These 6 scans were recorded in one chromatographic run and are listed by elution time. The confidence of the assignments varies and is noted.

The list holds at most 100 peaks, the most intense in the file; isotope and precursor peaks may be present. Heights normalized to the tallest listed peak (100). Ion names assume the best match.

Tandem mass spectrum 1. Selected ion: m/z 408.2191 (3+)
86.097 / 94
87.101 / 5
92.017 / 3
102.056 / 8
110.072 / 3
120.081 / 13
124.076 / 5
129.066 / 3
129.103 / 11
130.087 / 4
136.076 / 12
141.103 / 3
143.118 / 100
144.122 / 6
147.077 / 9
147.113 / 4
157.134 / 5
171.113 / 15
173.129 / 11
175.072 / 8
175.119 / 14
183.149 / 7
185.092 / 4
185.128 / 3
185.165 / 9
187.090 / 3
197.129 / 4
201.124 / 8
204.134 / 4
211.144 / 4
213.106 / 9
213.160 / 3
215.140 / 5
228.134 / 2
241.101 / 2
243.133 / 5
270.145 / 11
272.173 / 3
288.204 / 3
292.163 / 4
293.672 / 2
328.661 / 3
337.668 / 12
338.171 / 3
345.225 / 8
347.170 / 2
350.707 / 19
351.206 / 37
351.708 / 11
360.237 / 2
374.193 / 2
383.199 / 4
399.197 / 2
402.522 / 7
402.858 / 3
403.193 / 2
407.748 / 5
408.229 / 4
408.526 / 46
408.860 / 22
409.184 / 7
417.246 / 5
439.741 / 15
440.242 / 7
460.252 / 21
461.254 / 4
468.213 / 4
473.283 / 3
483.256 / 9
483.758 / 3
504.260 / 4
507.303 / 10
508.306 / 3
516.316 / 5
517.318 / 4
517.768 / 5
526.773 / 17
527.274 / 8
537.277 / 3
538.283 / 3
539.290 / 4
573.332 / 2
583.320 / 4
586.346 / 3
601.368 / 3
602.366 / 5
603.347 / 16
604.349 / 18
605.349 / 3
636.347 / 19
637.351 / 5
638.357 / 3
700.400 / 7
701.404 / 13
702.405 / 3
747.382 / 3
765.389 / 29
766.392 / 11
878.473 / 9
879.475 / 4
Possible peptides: unidentified
Neutral mass: 1221.635 Da

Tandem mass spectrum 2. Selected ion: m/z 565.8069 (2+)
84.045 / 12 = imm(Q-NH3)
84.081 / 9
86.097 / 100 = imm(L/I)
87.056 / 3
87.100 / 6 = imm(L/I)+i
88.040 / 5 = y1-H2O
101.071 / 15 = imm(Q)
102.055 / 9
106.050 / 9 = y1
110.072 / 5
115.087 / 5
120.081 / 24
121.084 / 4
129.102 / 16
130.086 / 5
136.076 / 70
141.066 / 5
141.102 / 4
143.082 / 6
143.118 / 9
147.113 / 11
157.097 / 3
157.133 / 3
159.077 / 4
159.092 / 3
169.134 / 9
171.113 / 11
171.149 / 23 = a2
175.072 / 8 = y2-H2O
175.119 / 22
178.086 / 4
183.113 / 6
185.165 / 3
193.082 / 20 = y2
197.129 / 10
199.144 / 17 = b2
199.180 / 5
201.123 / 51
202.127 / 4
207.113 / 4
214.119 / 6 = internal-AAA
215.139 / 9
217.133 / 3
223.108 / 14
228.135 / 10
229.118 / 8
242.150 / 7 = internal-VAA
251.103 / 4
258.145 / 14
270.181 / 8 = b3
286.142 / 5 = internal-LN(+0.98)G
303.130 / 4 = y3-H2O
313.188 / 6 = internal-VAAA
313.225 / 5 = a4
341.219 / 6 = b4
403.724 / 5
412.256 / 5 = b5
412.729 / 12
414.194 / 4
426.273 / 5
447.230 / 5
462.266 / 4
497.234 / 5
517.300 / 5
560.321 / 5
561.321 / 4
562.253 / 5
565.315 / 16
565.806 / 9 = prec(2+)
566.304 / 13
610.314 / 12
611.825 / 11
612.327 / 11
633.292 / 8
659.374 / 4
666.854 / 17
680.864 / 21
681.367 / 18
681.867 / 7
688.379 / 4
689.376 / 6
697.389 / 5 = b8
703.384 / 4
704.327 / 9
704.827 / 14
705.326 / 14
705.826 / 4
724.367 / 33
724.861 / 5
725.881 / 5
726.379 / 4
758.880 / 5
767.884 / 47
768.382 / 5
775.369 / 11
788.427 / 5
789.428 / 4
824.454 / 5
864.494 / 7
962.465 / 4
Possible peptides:
- VVAAALN(+0.98)GLQSS (prob. 90%)
PTMs: deamidation on N7 | Molecular formula: C48H83N13O18 | Theoretical neutral mass: 1129.5979 Da | Bond coverage: 7 of 11 | Neutral mass: 1129.599 Da

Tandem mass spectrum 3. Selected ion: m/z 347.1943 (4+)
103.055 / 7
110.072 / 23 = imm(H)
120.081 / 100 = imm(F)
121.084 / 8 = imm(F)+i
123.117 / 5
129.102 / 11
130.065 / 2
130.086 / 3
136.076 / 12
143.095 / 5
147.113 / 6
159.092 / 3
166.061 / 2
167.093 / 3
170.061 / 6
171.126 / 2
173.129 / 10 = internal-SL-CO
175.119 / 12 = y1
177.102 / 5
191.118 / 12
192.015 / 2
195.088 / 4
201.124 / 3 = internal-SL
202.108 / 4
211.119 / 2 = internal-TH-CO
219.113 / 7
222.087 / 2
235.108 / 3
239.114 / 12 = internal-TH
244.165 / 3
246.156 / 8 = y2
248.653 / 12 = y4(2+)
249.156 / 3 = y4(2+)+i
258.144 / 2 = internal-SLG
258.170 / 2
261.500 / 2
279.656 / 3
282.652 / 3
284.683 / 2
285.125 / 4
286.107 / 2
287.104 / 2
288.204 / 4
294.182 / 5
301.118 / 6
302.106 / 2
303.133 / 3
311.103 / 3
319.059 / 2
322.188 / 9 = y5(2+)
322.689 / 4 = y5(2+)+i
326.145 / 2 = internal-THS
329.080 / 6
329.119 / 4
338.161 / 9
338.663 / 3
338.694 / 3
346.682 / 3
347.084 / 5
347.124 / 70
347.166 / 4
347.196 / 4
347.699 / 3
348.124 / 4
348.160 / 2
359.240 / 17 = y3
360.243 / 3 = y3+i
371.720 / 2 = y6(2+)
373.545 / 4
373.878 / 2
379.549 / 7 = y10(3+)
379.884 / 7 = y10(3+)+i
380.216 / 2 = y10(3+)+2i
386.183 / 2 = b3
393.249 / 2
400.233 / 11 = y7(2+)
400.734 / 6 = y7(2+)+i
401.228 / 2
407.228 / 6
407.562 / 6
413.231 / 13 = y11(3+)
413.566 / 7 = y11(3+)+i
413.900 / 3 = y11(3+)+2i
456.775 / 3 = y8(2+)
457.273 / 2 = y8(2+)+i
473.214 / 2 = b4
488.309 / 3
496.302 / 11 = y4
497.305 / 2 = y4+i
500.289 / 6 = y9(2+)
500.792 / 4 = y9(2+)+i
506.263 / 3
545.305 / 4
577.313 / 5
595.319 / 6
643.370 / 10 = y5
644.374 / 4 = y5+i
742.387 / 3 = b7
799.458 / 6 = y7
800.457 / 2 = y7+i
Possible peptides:
- FTHSLGVFHLAR picked at isotope +1 (prob. 99%)
PTMs: none | Molecular formula: C65H97N19O15 | Theoretical neutral mass: 1383.7412 Da | Bond coverage: 11 of 11 | Neutral mass: 1384.748 Da (M+1 peak)

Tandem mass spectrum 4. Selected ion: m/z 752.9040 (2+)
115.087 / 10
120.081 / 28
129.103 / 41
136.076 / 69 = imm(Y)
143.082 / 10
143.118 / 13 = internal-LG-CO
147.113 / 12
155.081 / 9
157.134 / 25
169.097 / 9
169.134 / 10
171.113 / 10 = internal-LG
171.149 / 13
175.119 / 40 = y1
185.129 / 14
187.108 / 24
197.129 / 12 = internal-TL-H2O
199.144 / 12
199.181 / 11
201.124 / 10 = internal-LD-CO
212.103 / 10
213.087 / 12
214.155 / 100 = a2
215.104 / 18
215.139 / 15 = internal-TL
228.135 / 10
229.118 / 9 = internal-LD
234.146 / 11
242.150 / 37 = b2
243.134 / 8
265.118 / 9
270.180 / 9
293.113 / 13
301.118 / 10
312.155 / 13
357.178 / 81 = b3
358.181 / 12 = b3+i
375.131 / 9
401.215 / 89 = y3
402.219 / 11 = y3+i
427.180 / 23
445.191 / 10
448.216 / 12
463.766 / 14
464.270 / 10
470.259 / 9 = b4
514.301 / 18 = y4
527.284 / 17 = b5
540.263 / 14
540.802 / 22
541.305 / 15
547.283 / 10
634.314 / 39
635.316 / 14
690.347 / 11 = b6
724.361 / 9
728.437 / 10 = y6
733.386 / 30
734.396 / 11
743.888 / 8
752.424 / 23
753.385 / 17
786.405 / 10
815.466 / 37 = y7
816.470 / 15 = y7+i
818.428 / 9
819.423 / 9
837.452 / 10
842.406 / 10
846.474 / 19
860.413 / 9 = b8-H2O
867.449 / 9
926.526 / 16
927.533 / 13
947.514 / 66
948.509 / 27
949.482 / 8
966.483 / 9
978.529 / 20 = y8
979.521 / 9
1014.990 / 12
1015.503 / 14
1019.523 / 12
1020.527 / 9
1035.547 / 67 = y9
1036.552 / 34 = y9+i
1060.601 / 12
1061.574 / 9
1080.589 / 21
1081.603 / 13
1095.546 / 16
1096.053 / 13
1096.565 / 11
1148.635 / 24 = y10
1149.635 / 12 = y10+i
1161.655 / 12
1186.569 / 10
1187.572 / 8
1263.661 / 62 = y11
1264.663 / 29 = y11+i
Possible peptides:
- (+57.02)-ALDLGYSTLIPER (prob. 65%)
Neutral mass: 1503.793 Da

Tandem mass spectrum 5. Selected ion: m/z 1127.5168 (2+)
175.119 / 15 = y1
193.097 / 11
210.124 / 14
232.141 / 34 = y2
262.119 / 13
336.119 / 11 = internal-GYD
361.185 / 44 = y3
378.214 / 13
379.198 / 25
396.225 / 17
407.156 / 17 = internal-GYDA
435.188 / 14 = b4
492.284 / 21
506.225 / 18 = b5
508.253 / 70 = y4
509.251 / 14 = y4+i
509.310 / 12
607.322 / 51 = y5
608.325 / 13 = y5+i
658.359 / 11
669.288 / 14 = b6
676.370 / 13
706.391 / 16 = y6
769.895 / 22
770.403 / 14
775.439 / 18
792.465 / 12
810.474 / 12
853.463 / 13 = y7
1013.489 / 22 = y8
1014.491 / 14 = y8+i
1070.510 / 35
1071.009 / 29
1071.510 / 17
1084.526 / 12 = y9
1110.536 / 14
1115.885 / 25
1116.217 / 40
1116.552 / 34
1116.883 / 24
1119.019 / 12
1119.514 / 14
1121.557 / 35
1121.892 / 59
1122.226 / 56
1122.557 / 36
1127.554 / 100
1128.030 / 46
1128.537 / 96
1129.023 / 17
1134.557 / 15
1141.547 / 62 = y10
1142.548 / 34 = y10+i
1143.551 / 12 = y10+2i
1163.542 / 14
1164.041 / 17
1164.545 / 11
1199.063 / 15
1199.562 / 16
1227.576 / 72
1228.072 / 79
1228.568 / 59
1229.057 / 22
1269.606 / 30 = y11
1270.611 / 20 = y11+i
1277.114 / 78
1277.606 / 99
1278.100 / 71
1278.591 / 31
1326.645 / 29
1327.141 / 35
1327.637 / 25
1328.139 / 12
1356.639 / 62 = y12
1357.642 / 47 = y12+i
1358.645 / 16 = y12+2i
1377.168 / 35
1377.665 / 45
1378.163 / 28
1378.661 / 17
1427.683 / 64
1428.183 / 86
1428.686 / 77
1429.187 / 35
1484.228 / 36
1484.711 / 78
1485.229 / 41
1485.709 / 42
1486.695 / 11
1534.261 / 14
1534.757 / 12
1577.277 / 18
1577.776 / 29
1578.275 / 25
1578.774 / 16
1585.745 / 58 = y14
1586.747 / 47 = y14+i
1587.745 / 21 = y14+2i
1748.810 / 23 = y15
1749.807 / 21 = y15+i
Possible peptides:
- VGYDAYTQSQGAC(+57.02)FVVFEGR (prob. 99%)
PTMs: carbamidomethylation on C13 | Molecular formula: C100H144N26O32S | Theoretical neutral mass: 2253.0161 Da | Bond coverage: 15 of 19 | Neutral mass: 2253.019 Da

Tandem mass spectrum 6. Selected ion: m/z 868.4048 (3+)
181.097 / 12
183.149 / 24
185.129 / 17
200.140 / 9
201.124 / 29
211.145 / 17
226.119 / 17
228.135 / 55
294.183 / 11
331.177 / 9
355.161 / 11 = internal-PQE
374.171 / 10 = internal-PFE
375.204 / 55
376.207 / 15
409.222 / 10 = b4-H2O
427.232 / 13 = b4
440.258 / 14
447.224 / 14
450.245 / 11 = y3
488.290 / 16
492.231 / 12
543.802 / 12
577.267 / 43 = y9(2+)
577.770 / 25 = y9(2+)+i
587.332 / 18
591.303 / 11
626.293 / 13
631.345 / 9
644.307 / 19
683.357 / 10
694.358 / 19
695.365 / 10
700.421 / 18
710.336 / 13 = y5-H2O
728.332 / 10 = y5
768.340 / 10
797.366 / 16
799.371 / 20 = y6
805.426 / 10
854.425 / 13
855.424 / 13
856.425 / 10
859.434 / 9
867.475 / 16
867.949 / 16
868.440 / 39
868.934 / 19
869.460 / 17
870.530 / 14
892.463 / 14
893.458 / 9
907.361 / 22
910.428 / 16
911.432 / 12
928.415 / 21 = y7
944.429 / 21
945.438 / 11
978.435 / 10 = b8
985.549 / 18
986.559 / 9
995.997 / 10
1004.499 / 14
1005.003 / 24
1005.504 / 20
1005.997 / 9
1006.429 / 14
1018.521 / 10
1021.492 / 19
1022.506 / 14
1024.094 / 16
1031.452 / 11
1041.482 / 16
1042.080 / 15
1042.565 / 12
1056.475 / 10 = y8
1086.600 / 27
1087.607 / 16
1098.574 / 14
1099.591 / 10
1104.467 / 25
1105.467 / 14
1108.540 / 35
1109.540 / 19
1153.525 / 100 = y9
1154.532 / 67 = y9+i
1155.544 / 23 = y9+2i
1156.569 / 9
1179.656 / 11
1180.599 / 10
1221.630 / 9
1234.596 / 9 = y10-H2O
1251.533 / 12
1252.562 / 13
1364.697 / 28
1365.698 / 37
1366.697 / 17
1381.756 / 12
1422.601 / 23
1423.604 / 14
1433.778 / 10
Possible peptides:
- QQLGW(+15.99)EYGPFEVPQEAYDQFR (prob. 70%)
Neutral mass: 2602.193 Da

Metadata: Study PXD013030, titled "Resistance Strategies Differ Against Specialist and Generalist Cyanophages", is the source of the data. Experimental condition: organism: Synechococcus; treatment: cyanophage infection. The protease here was trypsin. Spectra were acquired by HCD fragmentation; the instrument was Q Exactive.